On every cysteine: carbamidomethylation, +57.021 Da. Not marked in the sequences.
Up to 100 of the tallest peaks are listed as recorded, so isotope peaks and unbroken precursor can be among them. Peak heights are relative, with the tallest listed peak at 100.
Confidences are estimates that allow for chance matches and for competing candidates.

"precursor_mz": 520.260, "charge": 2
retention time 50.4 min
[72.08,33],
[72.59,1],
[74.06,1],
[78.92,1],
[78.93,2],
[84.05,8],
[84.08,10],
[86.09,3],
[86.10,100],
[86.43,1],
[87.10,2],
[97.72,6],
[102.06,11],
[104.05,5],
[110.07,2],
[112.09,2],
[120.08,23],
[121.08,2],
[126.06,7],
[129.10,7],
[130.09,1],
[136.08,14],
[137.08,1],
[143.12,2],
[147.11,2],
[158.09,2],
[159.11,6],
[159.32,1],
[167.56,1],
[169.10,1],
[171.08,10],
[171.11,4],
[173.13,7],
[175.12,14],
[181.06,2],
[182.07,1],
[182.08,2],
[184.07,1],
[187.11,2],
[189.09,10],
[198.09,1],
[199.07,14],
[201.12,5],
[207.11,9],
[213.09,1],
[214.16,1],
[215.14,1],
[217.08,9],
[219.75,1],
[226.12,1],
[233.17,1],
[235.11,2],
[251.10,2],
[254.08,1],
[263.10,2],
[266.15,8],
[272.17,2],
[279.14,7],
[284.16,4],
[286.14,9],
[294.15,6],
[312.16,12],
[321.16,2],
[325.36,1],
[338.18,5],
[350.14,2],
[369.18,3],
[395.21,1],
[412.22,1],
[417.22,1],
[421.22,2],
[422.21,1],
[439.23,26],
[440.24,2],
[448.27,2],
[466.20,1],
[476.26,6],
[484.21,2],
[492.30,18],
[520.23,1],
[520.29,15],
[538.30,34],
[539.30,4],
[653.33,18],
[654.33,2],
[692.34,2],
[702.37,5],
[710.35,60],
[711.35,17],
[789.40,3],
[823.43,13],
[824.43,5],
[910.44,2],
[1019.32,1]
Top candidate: ESLGDVTYR
Confidence in the match: 0.99
Competing matches: -
PTMs: none
Molecular formula: C44H70N12O17
Backbone bonds with an ion: 7 of 8
Precursor neutral mass: 1038.505 Da
Order not fixed by the main ion series: E1-S2
Fragment ions:
  72.08 imm(V)
  74.06 imm(T)
  84.05 imm(E-H2O)
  86.10 imm(L/I)
  87.10 imm(L/I) iso1
  102.06 a1+
  112.09 imm(R-NH3)
  136.08 imm(Y)
  137.08 imm(Y) iso1
  143.12 internal-LG-CO
  158.09 y1-NH3+
  171.11 internal-LG
  173.13 internal-SL-CO
  175.12 y1+
  189.09 a2+
  199.07 b2-H2O+
  201.12 internal-SL
  217.08 b2+
  286.14 internal-LGD
  312.16 b3-H2O+
  321.16 y2-NH3+
  338.18 y2+
  369.18 b4-H2O+
  412.22 y7++
  421.22 y3-H2O+
  422.21 y3-NH3+
  439.23 y3+
  440.24 y3+ iso1
  484.21 b5-H2O+
  538.30 y4+
  539.30 y4+ iso1
  653.33 y5+
  654.33 y5+ iso1
  692.34 y6-H2O+
  710.35 y6+
  711.35 y6+ iso1
  823.43 y7+
  824.43 y7+ iso1

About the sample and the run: Sample from Nematostella vectensis. Conditions of this sample: material: whole polyps (3 females pooled); strain: North Carolina population; treatment: control (20 °C, normal conditions). Digest: trypsin. Note that the data were acquired on Q Exactive with HCD fragmentation.